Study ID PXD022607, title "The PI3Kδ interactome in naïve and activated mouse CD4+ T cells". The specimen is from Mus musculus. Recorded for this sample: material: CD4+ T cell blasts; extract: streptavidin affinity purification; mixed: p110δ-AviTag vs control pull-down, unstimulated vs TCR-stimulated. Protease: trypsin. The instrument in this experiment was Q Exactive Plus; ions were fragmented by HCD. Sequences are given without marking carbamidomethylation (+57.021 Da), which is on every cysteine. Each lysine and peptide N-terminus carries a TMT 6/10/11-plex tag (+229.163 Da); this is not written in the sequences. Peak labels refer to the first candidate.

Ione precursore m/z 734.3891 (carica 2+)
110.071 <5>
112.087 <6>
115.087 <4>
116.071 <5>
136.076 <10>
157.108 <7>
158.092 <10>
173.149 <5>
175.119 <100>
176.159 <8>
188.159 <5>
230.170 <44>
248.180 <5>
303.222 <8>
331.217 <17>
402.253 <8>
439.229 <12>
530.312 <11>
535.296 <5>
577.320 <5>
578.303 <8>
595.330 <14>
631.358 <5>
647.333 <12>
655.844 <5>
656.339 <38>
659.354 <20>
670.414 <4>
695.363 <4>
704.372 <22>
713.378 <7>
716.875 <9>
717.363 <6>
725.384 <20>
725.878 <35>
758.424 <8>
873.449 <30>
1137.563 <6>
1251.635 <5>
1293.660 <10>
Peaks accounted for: 175.119 -> y1 +R, 595.330 -> y4 +TYR, 331.217 -> b1 +T, 402.253 -> b2 +A, 530.312 -> b3 +Q, 659.354 -> b4 +E, 758.424 -> b5 +V, 873.449 -> b6 +D, 1137.563 -> b8 +TY, 1293.660 -> b9 +R, 647.333 -> b9 2+, 157.108 -> y1-H2O, 158.092 -> y1-NH3, 577.320 -> y4-H2O, 578.303 -> y4-NH3, 303.222 -> a1, 631.358 -> a4, 725.384 -> precursor-H2O 2+, 725.878 -> precursor-NH3 2+, 112.087 -> R-NH3 immonium, 136.076 -> Y immonium, 230.170 -> whole tag
Interpretation: TAQEVDTYRR (0.99)
Modified residues: only the fixed ones
Precursor error: -3.0 ppm
Intensity explained: 72%
Backbone bonds with an ion: 8 of 9
Order taken from the database: T7-Y8